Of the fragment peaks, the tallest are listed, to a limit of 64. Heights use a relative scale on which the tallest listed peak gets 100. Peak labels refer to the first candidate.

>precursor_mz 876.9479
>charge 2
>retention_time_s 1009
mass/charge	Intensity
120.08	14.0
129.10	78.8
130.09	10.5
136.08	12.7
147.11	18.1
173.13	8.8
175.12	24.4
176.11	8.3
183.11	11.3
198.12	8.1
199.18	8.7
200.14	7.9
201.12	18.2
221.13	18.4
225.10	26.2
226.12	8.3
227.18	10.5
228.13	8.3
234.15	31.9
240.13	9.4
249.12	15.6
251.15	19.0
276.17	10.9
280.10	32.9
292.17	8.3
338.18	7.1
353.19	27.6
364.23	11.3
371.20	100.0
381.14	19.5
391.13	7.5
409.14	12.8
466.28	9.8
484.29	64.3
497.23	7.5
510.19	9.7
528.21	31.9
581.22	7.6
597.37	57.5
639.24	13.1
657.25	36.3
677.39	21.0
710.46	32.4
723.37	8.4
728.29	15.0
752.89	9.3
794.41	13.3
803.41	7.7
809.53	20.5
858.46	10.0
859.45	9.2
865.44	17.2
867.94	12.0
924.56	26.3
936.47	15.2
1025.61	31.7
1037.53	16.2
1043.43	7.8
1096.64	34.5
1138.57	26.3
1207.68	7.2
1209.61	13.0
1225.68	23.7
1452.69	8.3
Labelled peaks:
y3	371.20
y1-H2O	129.10
y4	484.29
y5	597.37
b5	657.25
y10	1096.64
C(triox)K internal	280.10
y6	710.46
y2	234.15
b4	528.21
y9	1025.61
y3-H2O	353.19
y8	924.56
HS internal	225.10
y11	1225.68
y12^2+	677.39
y7	809.53
TC(triox)K internal	381.14
IH internal	251.15
a2	221.13
y1	147.11
b2	249.12
b6	728.29
Imm-F	120.08
y14-H2O^2+	794.41
b5-H2O	639.24
C(triox)KE internal	409.14
parent-H2O^2+	867.94
IIH internal	364.23
y1-NH3	130.09
II internal	227.18
y4-H2O	466.28
TC(triox)KE internal	510.19
y13^2+	752.89
II-CO internal	199.18
b9	1043.43
y14^2+	803.41
C(triox)KE-H2O internal	391.13
IHS internal	338.18
Interpretation: FTC(triox)KEATDVIIIHSK
P(correct): 90%
Also possible: none
Elemental formula: C76H125N19O26S; Backbone bonds with an ion: 14 of 14; From protein: Aminopeptidase N (ANPEP, P15144); Position in protein: 111-125; Taxon: Homo sapiens; Measured neutral mass: 1751.881 Da; Order not fixed by the main ion series: none

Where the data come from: The material is from Homo sapiens. Recorded for this sample: strain: Panc-1; material: pancreatic ductal adenocarcinoma cells; treatment: pull-down with bait Flag-PAI-1; extract: anti-Flag immunoprecipitate. The peptides come from proteins digested with trypsin. For these measurements the instrument was Q Exactive Plus and fragmentation was done by HCD.